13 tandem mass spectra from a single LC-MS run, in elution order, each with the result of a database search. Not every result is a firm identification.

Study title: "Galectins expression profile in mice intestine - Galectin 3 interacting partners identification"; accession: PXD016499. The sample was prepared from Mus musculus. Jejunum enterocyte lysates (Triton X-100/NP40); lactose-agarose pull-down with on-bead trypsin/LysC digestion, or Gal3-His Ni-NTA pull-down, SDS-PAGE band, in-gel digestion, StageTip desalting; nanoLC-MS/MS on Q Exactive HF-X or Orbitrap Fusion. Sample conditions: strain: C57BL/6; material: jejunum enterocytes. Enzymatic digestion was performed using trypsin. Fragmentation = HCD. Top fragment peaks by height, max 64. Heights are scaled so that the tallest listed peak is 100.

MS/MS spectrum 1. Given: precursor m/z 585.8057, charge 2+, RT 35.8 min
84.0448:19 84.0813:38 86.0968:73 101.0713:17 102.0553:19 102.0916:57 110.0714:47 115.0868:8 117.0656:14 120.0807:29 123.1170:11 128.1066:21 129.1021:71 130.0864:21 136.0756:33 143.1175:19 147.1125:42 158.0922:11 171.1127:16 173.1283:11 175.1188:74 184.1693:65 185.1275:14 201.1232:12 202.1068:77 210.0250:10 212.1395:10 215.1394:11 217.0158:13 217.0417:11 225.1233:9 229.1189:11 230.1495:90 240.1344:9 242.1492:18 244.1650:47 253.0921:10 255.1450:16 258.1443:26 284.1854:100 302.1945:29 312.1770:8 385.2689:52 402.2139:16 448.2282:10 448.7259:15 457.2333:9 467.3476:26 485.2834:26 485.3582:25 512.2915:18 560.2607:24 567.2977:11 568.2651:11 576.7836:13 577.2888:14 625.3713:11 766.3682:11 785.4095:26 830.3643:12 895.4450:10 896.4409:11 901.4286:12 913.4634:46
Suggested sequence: [Carbamidomethyl]-SIQC[Carbamidomethyl]LTVHR [50%] or something else [50%]
Neutral mass: 1169.597 Da
Matched peaks: imm(Q-17) 84.04 | imm(L/I) 86.10 | imm(Q) 101.07 | imm(H) 110.07 | a1 117.07 | y1-17 158.09 | y1 175.12 | a2 230.15 | b2-18 240.13 | b2 258.14 | y2 312.18 | y7-18^2+ 448.23 | y7-17^2+ 448.73 | y7^2+ 457.23 | y4 512.29 | p-17^2+ 577.29 | y5 625.37 | y6 785.41 | y7-18 895.45 | y7-17 896.44 | y7 913.46

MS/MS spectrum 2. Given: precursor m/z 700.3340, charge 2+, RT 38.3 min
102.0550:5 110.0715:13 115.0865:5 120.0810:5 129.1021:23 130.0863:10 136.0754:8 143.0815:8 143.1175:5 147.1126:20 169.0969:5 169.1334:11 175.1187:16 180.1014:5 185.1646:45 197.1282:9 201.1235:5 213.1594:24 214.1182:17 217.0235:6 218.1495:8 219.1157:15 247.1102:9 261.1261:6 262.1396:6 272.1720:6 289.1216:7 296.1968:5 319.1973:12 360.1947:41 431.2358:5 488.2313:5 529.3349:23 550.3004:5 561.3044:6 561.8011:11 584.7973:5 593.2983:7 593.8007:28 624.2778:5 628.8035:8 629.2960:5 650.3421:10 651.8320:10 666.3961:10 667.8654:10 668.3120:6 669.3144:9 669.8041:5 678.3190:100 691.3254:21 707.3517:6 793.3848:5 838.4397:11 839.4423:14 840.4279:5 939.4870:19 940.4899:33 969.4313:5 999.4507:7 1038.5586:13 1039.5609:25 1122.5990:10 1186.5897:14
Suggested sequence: [Acetyl]-TTRYEFEQQR [30%] or something else [70%]
Neutral mass: 1398.653 Da
Matched peaks: imm(E) 102.06 | imm(F) 120.08 | imm(Y) 136.08 | y1 175.12 | y3 431.24 | y9^2+ 628.80 | p-18^2+ 691.33 | y5 707.35 | b7 969.43 | y7 999.45

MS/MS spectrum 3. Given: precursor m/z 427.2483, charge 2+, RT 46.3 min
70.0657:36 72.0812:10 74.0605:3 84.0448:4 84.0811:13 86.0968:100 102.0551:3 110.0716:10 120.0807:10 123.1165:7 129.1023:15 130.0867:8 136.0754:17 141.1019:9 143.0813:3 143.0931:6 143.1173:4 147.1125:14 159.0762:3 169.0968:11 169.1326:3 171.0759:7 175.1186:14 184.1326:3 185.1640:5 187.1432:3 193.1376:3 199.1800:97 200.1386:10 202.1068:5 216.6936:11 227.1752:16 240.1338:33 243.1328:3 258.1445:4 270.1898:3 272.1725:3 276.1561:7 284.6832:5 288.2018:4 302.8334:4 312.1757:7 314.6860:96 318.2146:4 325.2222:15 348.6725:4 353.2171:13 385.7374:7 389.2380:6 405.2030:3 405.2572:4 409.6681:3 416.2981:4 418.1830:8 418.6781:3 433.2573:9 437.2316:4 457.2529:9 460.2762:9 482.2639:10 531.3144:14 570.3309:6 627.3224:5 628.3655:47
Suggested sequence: [Acetyl]-AGLLGQPR [45%] or TYKAIEK at M+1 [20%] or something else [35%]
More than one sequence is compatible with the scan.
Neutral mass: 852.482 Da
Matched peaks (first sequence): imm(P) 70.07 | imm(Q-17) 84.04 | imm(L/I) 86.10 | a2 143.08 | b2 171.08 | y1 175.12 | y2 272.17 | y4 457.25 | y5 570.33

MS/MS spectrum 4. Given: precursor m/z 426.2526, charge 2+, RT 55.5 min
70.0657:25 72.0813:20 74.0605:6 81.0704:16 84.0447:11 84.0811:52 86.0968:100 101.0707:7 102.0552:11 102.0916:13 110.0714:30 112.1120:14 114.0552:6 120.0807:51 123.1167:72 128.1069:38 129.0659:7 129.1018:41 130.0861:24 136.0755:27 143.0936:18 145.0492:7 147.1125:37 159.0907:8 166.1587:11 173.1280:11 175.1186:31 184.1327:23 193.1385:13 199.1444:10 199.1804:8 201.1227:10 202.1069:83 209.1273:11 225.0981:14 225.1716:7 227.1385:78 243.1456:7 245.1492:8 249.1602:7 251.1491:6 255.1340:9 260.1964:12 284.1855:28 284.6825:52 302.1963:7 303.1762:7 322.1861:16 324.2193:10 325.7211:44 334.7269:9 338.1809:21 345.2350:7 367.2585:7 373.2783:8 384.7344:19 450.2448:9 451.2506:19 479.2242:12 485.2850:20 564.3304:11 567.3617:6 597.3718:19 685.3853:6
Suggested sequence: [Delta:H(2)C(2)]-DLSHILK [40%] or something else [60%]
Neutral mass: 850.491 Da
Matched peaks: imm(K-17) 84.08 | imm(L/I) 86.10 | imm(H) 110.07 | a1 114.06 | y1-18 129.10 | y1-17 130.09 | y1 147.11 | a2 227.14 | b2 255.13 | y2 260.20 | int(LSH) 338.18 | y3 373.28 | b4 479.22 | y5 597.37

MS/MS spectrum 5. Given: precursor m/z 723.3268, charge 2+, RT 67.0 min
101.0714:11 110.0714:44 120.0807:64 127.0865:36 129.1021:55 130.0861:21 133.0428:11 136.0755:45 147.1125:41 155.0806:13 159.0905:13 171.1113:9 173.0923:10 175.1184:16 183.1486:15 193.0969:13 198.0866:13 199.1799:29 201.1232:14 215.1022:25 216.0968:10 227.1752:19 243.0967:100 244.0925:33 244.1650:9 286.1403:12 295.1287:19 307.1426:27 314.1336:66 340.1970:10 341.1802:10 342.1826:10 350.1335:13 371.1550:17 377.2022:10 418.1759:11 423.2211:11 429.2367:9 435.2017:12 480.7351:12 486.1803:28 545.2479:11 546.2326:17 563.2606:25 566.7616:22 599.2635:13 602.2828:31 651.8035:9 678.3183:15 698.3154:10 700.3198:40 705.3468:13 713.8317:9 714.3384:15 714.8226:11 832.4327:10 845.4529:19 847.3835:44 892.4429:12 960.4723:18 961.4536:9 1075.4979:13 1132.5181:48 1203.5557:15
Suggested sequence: [Formyl]-DVAGDIFHQQC[Carbamidomethyl]K [90%]
Neutral mass: 1444.639 Da
Matched peaks: imm(Q) 101.07 | imm(H) 110.07 | imm(F) 120.08 | y1-18 129.10 | y1-17 130.09 | imm(C(cam)) 133.04 | y1 147.11 | int(VA) 171.11 | a2 215.10 | b2 243.10 | int(AGD) 244.09 | a3 286.14 | y2 307.14 | b3 314.13 | b4 371.16 | y3-17 418.18 | y3 435.20 | y7^2+ 480.74 | b5 486.18 | y4-18 545.25 | y4-17 546.23 | y4 563.26 | y9^2+ 566.76 | b6 599.26 | y10^2+ 602.28 | y5 700.32 | y6 847.38 | y7 960.47 | y8 1075.50 | y9 1132.52 | y10 1203.56

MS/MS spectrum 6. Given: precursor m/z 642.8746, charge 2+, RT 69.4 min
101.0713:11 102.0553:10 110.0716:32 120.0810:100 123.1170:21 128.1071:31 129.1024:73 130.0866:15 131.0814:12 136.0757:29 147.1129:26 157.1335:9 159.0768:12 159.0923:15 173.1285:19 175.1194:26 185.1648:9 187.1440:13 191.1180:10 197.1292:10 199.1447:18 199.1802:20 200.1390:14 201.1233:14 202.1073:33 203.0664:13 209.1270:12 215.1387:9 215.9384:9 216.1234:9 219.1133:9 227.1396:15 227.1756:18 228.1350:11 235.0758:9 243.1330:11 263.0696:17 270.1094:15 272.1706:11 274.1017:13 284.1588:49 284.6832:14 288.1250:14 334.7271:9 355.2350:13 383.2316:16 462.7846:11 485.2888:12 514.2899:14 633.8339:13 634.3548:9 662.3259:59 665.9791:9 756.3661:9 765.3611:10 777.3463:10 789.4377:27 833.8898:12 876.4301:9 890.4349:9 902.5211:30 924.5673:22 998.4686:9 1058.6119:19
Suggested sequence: [Acetyl]-LAGVINFQRPK [80%] or something else [20%]
Neutral mass: 1283.735 Da
Matched peaks: imm(Q) 101.07 | imm(F) 120.08 | a1 128.11 | y1-18 129.10 | y1-17 130.09 | y1 147.11 | a2 199.14 | b2-18 209.13 | b2 227.14 | int(AGV) 228.14 | b3 284.16 | a4 355.24 | b4 383.23 | y6 789.44 | y7 902.52 | y9 1058.61

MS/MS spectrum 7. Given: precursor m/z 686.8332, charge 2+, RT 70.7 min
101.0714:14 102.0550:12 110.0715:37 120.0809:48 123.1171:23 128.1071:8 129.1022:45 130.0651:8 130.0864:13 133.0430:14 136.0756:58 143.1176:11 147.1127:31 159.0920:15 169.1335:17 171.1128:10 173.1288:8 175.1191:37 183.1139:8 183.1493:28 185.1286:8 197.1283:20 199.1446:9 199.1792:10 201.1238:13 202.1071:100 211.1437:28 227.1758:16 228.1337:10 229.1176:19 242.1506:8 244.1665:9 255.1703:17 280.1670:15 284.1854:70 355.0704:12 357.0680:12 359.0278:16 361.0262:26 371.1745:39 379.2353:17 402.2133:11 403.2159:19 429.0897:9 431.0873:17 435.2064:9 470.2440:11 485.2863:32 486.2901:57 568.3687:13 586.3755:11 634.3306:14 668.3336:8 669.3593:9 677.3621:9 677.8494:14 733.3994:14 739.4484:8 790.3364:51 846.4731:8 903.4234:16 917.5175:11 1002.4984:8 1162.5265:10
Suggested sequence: [Delta:H(2)C(2)]-IAC[Carbamidomethyl]VLPEEC[Carbamidomethyl]QK [85%] or something else [15%]
Neutral mass: 1371.652 Da
Matched peaks: imm(Q) 101.07 | imm(E) 102.06 | y1-18 129.10 | y1-17 130.09 | imm(C(cam)) 133.04 | y1 147.11 | a2 183.15 | b2 211.14 | b3 371.17 | y3 435.21 | b4 470.24 | y6 790.34 | y7 903.42 | y8 1002.50 | y9 1162.53

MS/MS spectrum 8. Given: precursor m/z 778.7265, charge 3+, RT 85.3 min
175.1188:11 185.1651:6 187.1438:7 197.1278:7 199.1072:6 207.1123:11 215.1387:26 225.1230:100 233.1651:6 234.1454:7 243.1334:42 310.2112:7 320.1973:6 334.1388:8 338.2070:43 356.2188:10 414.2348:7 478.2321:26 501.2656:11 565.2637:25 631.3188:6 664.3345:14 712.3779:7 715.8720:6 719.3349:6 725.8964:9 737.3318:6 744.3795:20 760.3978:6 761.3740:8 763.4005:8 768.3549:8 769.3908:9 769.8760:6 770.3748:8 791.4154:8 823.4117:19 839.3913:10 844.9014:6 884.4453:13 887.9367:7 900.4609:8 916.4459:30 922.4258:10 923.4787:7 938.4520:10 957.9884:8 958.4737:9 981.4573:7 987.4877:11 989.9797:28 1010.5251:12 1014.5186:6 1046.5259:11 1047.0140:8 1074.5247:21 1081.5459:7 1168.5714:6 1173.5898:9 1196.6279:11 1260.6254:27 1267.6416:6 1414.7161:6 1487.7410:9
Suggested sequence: [Acetyl]-VTIFGESAGGISVSSHVVSPM[Oxidation]SK [85%] or something else [15%]
Neutral mass: 2333.158 Da
Matched peaks: a2 215.14 | b2-18 225.12 | y2 234.15 | b2 243.13 | int(FGE) 334.14 | b3-18 338.21 | b3 356.22 | y4-64 414.23 | y4 478.23 | y5-64 501.27 | y5 565.26 | y6 664.33 | y15-64^2+ 712.38 | y14^2+ 715.87 | y15^2+ 744.38 | y7 763.40 | y17-64^2+ 791.42 | y17^2+ 823.41 | y19-64^2+ 884.45 | y18^2+ 887.94 | y8 900.46 | y19^2+ 916.45 | y20-17^2+ 981.46 | y9 987.49 | y20^2+ 989.98 | y10-64 1010.53 | y21-64^2+ 1014.52 | y21^2+ 1046.53 | y10 1074.52 | y11 1173.59 | y12-64 1196.63 | y15 1487.74

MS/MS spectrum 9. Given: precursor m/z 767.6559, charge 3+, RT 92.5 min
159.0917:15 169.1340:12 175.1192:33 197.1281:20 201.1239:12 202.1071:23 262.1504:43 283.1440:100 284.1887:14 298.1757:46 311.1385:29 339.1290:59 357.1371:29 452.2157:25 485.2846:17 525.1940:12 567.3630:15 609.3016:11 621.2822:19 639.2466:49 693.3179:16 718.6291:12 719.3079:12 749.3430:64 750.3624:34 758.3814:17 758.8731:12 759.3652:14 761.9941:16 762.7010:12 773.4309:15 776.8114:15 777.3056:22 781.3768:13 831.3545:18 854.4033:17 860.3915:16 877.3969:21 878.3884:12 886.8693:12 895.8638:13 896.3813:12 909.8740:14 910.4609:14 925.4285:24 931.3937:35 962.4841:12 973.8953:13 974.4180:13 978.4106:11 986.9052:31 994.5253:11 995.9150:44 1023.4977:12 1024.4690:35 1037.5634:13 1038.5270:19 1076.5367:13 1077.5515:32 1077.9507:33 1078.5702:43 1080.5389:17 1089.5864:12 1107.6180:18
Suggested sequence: FYEAELEELDFQGATEESR with a calcium ion in place of two protons (+37.947 Da) (unlocalised) [90%]
Neutral mass: 2299.946 Da
Matched peaks: y1 175.12 | y2 262.15 | a2 283.14 | b2 311.14 | y5 621.28 | y18^3+ 718.63 | y7 749.34 | y14^2+ 831.35 | y8 877.40 | y15-18^2+ 886.87 | y15^2+ 895.86 | y16^2+ 931.39 | y17-18^2+ 986.91 | y17^2+ 995.92 | y9 1024.47

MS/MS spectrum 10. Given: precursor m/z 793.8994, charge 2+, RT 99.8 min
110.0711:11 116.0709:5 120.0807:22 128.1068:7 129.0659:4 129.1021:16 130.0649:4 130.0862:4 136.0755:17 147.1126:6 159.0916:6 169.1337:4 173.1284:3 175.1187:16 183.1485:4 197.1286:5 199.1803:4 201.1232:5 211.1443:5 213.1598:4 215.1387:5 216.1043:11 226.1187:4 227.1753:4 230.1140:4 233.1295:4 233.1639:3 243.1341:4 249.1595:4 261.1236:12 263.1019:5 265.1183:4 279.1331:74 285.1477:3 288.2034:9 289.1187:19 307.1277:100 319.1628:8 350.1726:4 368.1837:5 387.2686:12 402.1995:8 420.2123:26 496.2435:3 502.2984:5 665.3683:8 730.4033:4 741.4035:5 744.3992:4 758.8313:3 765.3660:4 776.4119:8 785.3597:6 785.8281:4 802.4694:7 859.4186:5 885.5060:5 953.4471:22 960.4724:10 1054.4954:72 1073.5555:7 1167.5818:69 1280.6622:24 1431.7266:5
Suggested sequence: [Acetyl]-TYIITC[Carbamidomethyl]QYDVLR [80%] or something else [20%]
Neutral mass: 1585.784 Da
Matched peaks: a1 116.07 | imm(Y) 136.08 | y1 175.12 | int(IT-18) 197.13 | int(II-28) 199.18 | int(VL) 213.16 | int(IT) 215.14 | int(II) 227.18 | a2 279.13 | y2 288.20 | b2-18 289.12 | b2 307.13 | y3 387.27 | b3-18 402.20 | b3 420.21 | y4 502.30 | y5 665.37 | y7 953.45 | y8 1054.50 | y9 1167.58 | y10 1280.66

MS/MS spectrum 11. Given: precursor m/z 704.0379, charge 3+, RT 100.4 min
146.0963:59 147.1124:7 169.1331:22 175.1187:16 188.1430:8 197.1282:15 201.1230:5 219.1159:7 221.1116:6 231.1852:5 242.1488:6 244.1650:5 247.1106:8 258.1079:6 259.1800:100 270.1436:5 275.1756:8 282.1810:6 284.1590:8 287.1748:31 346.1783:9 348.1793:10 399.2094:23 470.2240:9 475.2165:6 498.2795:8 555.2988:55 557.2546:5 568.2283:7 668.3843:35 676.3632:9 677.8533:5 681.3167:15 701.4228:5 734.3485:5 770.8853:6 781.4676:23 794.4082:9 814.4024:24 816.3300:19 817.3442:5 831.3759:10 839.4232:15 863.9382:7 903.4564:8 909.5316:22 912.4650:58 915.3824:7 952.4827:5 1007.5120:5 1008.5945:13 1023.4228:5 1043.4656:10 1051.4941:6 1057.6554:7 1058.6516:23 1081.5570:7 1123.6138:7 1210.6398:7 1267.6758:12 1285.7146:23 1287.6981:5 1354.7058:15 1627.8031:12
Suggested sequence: [Delta:H(2)C(2)]-IFPVSGESGSDVQLLGVSHR [75%] or something else [25%]
Neutral mass: 2109.092 Da
Matched peaks: int(PV-28) 169.13 | y1 175.12 | int(PV) 197.13 | int(QL) 242.15 | a2 259.18 | int(PVS) 284.16 | b2 287.17 | y3 399.21 | int(PVSGE) 470.22 | y4 498.28 | y5 555.30 | int(PVSGES) 557.25 | y6 668.38 | y13^2+ 677.85 | y15^2+ 770.89 | y7 781.47 | y16^2+ 814.40 | y17^2+ 863.94 | y18-18^2+ 903.46 | y8 909.53 | y18^2+ 912.47 | y9 1008.59 | y10 1123.61 | y12 1267.68 | y13 1354.71 | y16 1627.80

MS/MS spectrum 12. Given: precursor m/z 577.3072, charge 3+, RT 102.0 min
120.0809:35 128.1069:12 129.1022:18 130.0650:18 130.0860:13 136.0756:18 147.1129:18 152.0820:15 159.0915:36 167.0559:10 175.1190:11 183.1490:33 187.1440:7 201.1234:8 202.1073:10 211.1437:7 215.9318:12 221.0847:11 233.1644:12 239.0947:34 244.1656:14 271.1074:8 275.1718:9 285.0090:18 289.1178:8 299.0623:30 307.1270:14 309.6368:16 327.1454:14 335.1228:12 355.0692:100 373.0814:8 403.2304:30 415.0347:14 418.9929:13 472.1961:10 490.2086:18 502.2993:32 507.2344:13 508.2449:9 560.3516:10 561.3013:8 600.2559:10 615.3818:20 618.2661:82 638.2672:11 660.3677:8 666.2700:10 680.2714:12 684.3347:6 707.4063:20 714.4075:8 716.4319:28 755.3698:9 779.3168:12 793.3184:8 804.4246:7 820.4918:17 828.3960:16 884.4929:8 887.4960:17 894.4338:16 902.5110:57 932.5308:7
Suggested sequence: [Acetyl]-HFYQPIWTLVGAGAK [85%] or something else [15%]
Neutral mass: 1728.900 Da
Matched peaks: imm(F) 120.08 | y1-18 129.10 | y1-17 130.09 | imm(Y) 136.08 | y1 147.11 | a1 152.08 | imm(W) 159.09 | int(PI-28) 183.15 | y2-17 201.12 | int(PI) 211.14 | y3 275.17 | b4^2+ 309.64 | b2 327.15 | y5 403.23 | b3-18 472.20 | b3 490.21 | y6 502.30 | b4-18 600.26 | y7 615.38 | b4 618.27 | y8 716.43 | y9-18 884.49 | y9 902.51

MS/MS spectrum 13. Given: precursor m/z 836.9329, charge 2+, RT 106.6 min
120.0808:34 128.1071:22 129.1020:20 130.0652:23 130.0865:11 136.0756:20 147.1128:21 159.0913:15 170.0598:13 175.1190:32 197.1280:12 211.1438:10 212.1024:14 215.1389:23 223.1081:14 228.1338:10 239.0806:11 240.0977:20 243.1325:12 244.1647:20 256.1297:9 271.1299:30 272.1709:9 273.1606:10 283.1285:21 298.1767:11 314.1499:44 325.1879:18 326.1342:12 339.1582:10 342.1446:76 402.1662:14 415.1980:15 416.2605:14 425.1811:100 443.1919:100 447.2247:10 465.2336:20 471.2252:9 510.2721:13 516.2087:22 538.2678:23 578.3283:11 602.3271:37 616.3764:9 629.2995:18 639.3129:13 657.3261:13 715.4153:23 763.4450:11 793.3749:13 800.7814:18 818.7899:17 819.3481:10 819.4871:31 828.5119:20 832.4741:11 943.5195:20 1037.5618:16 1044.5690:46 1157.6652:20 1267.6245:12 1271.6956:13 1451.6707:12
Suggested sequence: [Acetyl]-IDMNLTDLLGELQR [85%] or something else [15%]
Neutral mass: 1671.851 Da
Matched peaks: a1 128.11 | y1 175.12 | a2 243.13 | b2 271.13 | b3 402.17 | y3 416.26 | b4 516.21 | y5 602.33 | b5 629.30 | y6 715.42 | y8 943.52 | y9 1044.57 | y10 1157.67 | y11 1271.70